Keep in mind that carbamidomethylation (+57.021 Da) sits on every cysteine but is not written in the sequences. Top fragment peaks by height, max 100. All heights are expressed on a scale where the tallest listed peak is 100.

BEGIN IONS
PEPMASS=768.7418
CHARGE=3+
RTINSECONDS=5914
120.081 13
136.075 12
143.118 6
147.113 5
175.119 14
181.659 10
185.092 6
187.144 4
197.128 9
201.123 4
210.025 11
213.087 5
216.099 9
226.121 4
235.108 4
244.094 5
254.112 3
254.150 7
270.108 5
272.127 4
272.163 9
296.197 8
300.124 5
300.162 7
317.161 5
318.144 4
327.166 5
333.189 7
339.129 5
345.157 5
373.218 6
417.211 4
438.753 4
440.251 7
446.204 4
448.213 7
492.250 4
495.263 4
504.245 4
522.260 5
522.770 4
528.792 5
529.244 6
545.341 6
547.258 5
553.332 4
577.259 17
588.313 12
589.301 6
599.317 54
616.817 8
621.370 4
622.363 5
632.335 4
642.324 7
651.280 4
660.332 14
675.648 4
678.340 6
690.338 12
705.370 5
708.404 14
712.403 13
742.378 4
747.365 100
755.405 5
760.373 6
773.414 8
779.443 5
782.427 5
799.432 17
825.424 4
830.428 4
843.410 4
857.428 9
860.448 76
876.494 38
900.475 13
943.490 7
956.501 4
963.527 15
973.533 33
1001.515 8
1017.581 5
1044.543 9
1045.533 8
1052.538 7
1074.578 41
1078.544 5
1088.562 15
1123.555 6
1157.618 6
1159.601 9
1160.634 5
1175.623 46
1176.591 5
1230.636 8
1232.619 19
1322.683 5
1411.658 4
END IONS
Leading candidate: GLTYSPTGALLAASTTSLPETPR, confident
Modified residues: none
Formula: C101H166N26O35
Calculated monoisotopic mass: 2303.2009 Da
Share of listed intensity explained: 27%
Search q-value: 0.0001
Peak labels: 136.075 imm(Y), 143.118 a2, 175.119 y1, 254.150 b3-H2O, 272.163 b3, 300.162 y5 2+, 327.166 internal PTGA, 373.218 y3, 417.211 b4-H2O, 440.251 internal PTGAL, 504.245 b5-H2O, 522.260 b5, 553.332 internal PTGALL, 599.317 y5, 712.403 y6, 755.405 y15-H2O 2+, 799.432 y7, 900.475 y8, 943.490 b10-H2O, 1001.515 y9, 1074.578 b11, 1088.562 y10, 1159.601 y11, 1230.636 y12
Further peaks fit a co-eluting peptide: GASFTTLLGIEDASR (2+, m/z 769.40): 216.099 b3, 333.189 y3, 577.259 y5, 747.365 y7, 860.448 y8, 973.533 y9, 1175.623 y11

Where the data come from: The sample originates from Mycobacterium tuberculosis H37Rv. Proteins were cut into peptides with trypsin. The spectra were recorded on Orbitrap Eclipse.